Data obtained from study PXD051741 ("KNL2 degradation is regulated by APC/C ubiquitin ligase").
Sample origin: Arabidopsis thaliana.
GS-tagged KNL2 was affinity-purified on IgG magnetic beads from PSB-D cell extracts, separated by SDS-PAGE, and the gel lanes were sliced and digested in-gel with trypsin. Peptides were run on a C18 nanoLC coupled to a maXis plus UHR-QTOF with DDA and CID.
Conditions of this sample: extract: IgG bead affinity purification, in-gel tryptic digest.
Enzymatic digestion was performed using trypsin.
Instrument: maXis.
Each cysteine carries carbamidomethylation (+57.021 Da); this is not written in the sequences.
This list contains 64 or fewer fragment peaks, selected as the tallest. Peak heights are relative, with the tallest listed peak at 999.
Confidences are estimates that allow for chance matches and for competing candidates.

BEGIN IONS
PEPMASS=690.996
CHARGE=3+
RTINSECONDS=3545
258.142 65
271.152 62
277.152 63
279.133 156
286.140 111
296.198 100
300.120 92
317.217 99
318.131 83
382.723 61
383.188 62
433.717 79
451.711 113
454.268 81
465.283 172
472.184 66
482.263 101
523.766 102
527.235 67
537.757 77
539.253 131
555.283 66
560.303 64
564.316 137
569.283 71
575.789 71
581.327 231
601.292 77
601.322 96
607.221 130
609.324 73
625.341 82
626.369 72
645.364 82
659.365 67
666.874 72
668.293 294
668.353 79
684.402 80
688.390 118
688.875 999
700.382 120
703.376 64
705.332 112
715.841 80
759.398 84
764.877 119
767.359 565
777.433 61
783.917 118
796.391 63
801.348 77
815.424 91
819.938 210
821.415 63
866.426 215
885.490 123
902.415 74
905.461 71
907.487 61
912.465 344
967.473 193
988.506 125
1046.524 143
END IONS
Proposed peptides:
  VADPVVSFCETVVESSSMK	0.99
PTMs: only the fixed ones | Chemical formula: C88H143N21O32S2 | Monoisotopic mass: 2069.9649 Da | Intensity explained: 30% | Stretches of unproven order: V1-D3, C9-E10, S15-K19
Assigned peaks:
258.142 a3
286.140 b3
296.198 internal-PVV
383.188 b4
433.717 y8++
454.268 a5
482.263 b5
539.253 y5
581.327 b6
668.293 y6
668.353 b7
767.359 y7
815.424 b8
866.426 y8
967.473 y9